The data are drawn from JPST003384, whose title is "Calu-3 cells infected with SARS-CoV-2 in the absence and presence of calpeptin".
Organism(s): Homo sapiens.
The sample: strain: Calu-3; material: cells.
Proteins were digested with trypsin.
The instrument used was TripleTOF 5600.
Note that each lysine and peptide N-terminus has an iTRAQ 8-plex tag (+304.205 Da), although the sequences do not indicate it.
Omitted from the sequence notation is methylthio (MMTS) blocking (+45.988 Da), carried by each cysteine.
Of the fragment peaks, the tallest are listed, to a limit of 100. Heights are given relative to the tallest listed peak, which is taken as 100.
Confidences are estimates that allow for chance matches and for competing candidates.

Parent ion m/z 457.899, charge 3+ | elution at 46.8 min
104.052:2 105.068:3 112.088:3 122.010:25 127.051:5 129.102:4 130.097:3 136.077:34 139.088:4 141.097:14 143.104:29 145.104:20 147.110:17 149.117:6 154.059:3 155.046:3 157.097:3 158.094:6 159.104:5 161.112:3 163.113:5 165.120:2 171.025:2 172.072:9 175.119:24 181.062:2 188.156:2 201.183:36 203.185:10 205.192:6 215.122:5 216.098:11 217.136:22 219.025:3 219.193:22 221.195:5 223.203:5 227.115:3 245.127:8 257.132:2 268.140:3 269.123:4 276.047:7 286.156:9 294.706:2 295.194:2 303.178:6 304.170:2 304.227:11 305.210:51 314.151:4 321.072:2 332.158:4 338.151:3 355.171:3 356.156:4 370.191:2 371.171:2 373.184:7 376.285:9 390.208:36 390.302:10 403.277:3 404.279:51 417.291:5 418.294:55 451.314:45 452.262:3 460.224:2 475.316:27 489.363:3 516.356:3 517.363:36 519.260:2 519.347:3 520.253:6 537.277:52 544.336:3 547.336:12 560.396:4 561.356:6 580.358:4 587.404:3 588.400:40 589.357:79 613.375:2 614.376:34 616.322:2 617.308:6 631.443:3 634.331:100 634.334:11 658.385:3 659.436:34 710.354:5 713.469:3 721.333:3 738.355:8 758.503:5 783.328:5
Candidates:
1. IGNCPFSQR | confident
Modified residues: only the fixed ones
Formula: C51[13C]7H94N17[15N]O16S2
Calculated monoisotopic mass: 1370.6742 Da
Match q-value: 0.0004
Observed mass: 1370.675 Da
Order taken from the database: none
Marked peaks: 158.094 y1-NH3, 175.119 y1, 286.156 y2-NH3, 303.178 y2, 305.210 whole tag, 314.151 int PFS-H2O, 332.158 int PFS, 373.184 y3-NH3, 390.208 y3, 390.302 a1, 418.294 b1, 475.316 b2, 519.260 y4-H2O, 520.253 y4-NH3, 537.277 y4, 561.356 a3, 589.357 b3, 616.322 y5-H2O, 617.308 y5-NH3, 634.331 y5, 721.333 b4-NH3, 738.355 b4, 783.328 y6